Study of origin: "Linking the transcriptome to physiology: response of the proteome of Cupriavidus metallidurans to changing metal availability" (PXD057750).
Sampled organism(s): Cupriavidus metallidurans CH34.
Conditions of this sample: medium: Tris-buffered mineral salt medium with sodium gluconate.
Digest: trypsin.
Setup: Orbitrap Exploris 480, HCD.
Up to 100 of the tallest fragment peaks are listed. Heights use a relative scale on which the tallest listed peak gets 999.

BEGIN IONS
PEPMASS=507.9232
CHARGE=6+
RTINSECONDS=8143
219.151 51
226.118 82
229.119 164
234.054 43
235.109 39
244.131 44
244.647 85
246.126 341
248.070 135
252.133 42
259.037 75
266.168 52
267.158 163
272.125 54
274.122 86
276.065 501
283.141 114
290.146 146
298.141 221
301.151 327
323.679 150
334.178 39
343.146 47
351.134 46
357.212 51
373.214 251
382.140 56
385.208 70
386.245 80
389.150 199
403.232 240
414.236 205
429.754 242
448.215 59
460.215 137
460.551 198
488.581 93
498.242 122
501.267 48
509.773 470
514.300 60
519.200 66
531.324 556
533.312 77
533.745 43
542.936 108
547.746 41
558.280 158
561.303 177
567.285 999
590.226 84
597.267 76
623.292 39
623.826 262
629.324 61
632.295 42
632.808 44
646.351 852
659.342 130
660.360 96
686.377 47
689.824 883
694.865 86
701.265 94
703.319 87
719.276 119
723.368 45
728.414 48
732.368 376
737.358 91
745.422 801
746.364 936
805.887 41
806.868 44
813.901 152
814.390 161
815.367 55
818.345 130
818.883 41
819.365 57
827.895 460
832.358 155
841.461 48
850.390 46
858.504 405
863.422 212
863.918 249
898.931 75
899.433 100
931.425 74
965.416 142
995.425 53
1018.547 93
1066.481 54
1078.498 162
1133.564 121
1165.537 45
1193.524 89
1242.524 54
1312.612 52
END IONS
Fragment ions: y2 (290.15) | y3 (403.23) | y4 (531.32) | y4^2+ (266.17) | y5 (646.35) | y5^2+ (323.68) | y6 (745.42) | y6^2+ (373.21) | y7 (858.50) | y7^2+ (429.75) | y8 (1018.55) | y8^2+ (509.77) | y9 (1133.56) | y9^2+ (567.29) | y10^2+ (623.83) | y11^2+ (659.34) | y12^2+ (694.87) | b3 (301.15) | b4 (414.24) | b5 (561.30) | b12^2+ (689.82) | b12^3+ (460.22) | b13^2+ (746.36) | b14^2+ (827.90) | b15^2+ (863.42) | b16^2+ (898.93) | y4-NH3 (514.30) | y5-NH3 (629.32) | y9-H2O^2+ (558.28) | b3-H2O (283.14) | b13-H2O^2+ (737.36) | b14-H2O^2+ (818.88) | a5 (533.31) | internal DI (229.12) | internal YA (235.11) | internal KD (244.13) | internal C(cam)L-CO (246.13) | internal DC(cam)-CO (248.07) | internal C(cam)L (274.12) | internal DC(cam) (276.07) | internal KDI (357.21) | internal IDC(cam) (389.15) | b12^3+ isotope (460.55) | b15^2+ isotope (863.92) | b16^2+ isotope (899.43)
Putative peptide: GKDIFVEAHHEDLYAAIDC(cam)LVDKLDR (confidence 0.99)
Modifications: carbamidomethylation on C19
Formula: C134H208N36O43S
Monoisotopic mass: 3041.4917 Da
Error: +1.3 ppm
Bonds covered: 16 of 25
Protein: Ribosome hibernation promoting factor (rpoX, Q1LRN8)
Position in protein: 63-88
Neutral mass: 3041.496 Da